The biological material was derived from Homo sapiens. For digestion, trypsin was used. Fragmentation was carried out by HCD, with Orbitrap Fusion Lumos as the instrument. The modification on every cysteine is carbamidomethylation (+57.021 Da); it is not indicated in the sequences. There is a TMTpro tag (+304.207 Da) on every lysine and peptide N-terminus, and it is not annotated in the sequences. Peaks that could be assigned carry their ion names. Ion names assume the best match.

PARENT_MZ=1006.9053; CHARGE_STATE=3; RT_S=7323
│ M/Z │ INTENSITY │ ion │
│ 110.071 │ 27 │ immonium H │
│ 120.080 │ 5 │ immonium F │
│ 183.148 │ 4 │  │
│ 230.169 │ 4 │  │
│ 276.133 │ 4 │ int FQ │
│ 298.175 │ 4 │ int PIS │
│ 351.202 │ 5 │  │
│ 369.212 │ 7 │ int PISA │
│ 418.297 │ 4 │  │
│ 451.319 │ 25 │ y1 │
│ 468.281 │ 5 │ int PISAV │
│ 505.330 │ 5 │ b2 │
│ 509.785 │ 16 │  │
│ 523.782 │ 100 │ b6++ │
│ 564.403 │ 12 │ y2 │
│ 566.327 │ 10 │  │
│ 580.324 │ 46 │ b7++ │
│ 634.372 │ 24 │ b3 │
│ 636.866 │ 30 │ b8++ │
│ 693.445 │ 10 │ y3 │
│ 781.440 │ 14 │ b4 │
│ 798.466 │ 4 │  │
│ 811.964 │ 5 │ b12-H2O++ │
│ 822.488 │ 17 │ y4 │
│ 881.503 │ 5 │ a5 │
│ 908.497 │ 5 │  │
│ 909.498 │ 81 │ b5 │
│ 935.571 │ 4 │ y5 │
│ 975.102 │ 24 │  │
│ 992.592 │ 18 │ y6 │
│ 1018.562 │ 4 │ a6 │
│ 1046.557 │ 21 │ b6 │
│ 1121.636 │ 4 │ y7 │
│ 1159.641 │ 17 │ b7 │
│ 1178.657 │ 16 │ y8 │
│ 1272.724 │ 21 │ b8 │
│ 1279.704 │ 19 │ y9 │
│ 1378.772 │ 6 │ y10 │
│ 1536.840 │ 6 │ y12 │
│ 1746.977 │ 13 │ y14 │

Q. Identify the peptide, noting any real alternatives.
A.
* TVEFQHIIPISAVTGEGIEELK (prob. 99%)

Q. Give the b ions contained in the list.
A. b2, b3, b4, b5, b6, b7 and b8.

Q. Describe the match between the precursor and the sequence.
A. Theoretical m/z 1006.9051; mass error +0.2 ppm.